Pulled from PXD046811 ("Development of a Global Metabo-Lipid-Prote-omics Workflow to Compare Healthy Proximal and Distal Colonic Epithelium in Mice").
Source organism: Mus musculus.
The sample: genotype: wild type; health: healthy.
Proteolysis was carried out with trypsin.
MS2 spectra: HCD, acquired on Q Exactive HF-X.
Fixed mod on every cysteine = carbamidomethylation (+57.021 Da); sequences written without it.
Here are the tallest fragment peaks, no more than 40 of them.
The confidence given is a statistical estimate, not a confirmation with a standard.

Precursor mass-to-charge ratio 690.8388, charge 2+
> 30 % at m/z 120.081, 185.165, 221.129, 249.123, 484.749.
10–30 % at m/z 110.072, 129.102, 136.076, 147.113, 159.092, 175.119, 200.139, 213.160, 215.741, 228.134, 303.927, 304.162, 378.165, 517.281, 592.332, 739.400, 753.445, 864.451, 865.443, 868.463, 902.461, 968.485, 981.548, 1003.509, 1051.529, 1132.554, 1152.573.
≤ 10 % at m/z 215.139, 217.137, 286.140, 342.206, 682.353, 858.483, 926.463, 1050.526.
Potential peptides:
  TFETYFSSALSK (confident)
Mass error: +1.6 ppm | Share of listed intensity explained: 41% | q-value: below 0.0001 | Protein's organism: Mus musculus | Residues the ladder does not order: T1-F2, S7-S11
Fragment ions:
| m/z | ion |
|---|---|
| 221.129 | a2+ |
| 120.081 | immonium F |
| 249.123 | b2+ |
| 129.102 | y1-H2O+ |
| 1132.554 | y10+ |
| 739.400 | y7+ |
| 1003.509 | y9+ |
| 136.076 | immonium Y |
| 902.461 | y8+ |
| 592.332 | y6+ |
| 378.165 | b3+ |
| 147.113 | y1+ |